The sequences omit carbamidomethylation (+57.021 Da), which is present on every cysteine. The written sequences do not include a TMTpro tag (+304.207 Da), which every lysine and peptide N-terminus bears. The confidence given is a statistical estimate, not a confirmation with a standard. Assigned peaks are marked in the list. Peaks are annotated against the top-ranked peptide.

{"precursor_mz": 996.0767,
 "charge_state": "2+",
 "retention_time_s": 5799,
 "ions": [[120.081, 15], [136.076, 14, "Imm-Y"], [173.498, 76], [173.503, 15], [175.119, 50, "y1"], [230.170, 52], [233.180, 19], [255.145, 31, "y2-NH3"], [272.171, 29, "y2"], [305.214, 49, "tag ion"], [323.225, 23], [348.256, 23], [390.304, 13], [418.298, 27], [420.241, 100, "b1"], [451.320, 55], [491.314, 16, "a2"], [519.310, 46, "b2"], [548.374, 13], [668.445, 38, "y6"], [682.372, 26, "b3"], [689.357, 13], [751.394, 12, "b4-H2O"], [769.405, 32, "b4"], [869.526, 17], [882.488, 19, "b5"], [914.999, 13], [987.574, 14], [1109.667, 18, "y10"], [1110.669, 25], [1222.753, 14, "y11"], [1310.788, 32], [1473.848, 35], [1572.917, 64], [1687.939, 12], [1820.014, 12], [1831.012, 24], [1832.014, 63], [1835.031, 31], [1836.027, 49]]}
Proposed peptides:
1. DVYSILQAEGILLPR: 0.99
Modifications: only the fixed ones
Formula: C85[13C]7H152N20[15N]2O26
Error: -1.8 ppm
Cleavages seen: 8 of 14
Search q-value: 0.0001

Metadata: Organism: Rattus norvegicus. The sample: material: whole brain. Peptides were generated by digestion with trypsin. The peptide ions were fragmented by HCD; the mass spectrometer was Orbitrap Fusion.